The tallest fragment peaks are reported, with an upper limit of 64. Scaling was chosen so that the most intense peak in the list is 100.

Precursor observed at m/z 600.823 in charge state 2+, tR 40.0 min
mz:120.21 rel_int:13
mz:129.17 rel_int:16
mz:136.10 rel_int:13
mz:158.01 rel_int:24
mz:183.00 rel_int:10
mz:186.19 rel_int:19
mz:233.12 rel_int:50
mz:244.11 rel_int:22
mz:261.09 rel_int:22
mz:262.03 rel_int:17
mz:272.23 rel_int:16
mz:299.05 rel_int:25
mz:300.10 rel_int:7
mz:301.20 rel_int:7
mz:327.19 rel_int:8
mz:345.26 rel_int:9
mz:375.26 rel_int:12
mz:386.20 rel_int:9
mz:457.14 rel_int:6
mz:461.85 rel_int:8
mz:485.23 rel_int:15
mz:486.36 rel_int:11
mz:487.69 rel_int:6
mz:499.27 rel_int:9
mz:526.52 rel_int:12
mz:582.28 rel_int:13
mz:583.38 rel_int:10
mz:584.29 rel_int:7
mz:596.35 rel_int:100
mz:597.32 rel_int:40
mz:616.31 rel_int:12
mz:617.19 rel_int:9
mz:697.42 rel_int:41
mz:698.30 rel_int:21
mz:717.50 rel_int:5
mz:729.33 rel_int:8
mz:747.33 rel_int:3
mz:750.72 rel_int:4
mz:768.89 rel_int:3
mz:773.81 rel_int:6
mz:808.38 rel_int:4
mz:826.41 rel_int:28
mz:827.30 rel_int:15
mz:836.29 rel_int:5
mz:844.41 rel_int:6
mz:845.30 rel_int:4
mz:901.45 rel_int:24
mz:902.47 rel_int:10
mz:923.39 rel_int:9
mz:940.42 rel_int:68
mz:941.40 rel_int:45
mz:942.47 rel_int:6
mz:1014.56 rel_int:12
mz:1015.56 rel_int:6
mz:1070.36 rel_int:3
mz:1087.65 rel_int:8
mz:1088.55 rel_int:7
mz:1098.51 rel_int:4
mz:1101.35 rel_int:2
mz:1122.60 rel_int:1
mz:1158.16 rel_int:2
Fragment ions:
* 272.23 = y2
* 386.20 = y3
* 499.27 = y4
* 596.35 = y5
* 299.05 = y5²⁺
* 697.42 = y6
* 826.41 = y7
* 940.42 = y8
* 1087.65 = y9
* 261.09 = b2
* 375.26 = b3
* 158.01 = y1-NH3
* 808.38 = y7-H2O
* 923.39 = y8-NH3
* 461.85 = y8-H2O²⁺
* 233.12 = a2
* 901.45 = a8
* 120.21 = immonium F
* 597.32 = y5+i
* 698.30 = y6+i
* 827.30 = y7+i
* 941.40 = y8+i
Proposed sequence: LFNETPINPR
Posterior probability: 0.99
Modified residues: none
Molecular formula: C54H85N15O16
Bonds covered: 8 of 9
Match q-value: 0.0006

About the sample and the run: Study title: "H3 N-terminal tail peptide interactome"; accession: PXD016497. This sample is of Xenopus laevis origin. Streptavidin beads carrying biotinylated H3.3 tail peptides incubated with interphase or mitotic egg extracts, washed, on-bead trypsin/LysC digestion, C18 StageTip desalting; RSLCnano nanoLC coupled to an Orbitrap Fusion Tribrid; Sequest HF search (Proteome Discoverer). Sample conditions: material: egg extract; extract: biotinylated H3.3 N-terminal tail peptide pull-down, streptavidin beads. Digestion protease: trypsin. Note that fragmentation was by HCD. Expect fragment mass errors of up to 0.5 m/z.